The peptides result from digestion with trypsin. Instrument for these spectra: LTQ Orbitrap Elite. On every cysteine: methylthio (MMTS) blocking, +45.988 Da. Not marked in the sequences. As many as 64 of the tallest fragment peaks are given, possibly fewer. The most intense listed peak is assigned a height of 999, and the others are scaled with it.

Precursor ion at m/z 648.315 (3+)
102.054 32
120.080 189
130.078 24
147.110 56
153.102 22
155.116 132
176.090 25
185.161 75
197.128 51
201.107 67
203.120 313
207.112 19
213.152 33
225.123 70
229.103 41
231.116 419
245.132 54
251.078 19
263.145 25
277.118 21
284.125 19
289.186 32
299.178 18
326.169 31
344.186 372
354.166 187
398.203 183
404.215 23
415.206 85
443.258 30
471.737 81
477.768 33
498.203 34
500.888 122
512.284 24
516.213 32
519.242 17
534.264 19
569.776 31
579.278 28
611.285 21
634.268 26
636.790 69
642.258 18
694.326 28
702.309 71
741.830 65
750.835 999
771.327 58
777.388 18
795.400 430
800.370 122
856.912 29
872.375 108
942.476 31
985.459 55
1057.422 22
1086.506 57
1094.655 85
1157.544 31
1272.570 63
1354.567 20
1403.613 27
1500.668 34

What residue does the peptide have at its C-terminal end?
K = lysine.

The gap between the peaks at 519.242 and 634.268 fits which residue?
The observed gap, 115.026, agrees with the residue mass of aspartate (D), 115.027.

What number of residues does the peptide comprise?
It contains 18 residues.

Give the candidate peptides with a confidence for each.
  VMLVPMDATITHDDDAAK, 99%

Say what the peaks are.
y3 at 289.186, y4 at 404.215, y5 at 519.242, y6 at 634.268, y7 at 771.327, y8 at 872.375, y9 at 985.459, y10 at 1086.506, y11 at 1157.544, y11²⁺ at 579.278, y12 at 1272.570, y12²⁺ at 636.790, y13 at 1403.613, y13²⁺ at 702.309, y14 at 1500.668, y14²⁺ at 750.835, y15²⁺ at 800.370, y16²⁺ at 856.912, b2 at 231.116, y14-H2O²⁺ at 741.830, a2 at 203.120, internal VP at 197.128, internal PM-CO at 201.107, internal PM at 229.103, internal ML at 245.132, internal PMDAT at 516.213

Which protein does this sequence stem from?
SCP domain-containing protein (HPBE_LOCUS2941, A0A183F9U8), residues 109 to 126.

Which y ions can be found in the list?
y3, y4, y5, y6, y7, y8, y9, y10, y11, y12, y13, y14, y15 and y16.

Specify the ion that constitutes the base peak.
mz=750.835; ion=y14²⁺; description=the last 14 residues (PMDATITHDDDAAK), charge 2+